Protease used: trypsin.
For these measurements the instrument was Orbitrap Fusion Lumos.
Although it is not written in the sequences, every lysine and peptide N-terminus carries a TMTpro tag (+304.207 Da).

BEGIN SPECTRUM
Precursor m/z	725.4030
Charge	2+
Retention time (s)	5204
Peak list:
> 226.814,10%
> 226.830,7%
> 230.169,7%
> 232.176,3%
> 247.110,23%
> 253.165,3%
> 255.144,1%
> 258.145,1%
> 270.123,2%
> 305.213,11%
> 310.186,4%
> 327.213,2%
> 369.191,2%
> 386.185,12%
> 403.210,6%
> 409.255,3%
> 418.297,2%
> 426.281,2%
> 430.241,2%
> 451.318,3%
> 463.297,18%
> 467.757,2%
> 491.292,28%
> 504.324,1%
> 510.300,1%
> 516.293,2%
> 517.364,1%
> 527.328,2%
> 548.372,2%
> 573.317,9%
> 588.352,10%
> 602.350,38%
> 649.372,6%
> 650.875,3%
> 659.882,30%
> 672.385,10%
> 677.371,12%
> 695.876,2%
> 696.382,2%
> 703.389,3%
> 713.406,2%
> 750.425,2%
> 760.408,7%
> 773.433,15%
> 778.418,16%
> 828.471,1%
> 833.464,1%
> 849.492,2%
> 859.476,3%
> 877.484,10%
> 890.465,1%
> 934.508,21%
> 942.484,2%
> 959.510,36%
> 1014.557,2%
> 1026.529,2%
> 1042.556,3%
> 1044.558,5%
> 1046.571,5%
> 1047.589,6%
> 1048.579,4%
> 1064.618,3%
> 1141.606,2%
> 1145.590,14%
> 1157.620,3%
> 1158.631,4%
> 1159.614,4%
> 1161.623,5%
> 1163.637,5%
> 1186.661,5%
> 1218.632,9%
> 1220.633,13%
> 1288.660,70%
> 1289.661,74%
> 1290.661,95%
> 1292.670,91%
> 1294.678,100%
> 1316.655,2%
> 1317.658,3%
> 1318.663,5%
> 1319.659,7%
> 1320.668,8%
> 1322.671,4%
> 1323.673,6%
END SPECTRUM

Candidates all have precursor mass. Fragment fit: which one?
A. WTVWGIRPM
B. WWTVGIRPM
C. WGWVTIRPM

Best fit: B
Matched b and y ions stand at 11 for A, 15 for B and 10 for C.

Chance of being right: 0.99
Annotation: y2 +PM (247.11), y3 +R (403.21), y4 +I (516.29), y5 +G (573.32), y6 +V (672.39), y7 +T (773.43), y8 +W (959.51), b1 +W (491.29), b2 +W (677.37), b3 +T (778.42), b4 +V (877.48), b5 +G (934.51), b6 +I (1047.59), b7^2 +R (602.35), b8^2 +P (650.88), y3-NH3 (386.19), y8-NH3 (942.48), b3-H2O (760.41), b4-H2O (859.48), b7-NH3 (1186.66), a1 (463.30), a2 (649.37), a3 (750.43), a4 (849.49), internal TVG (258.15), internal GIR (327.21), internal VGIR (426.28), cleaved tag (305.21)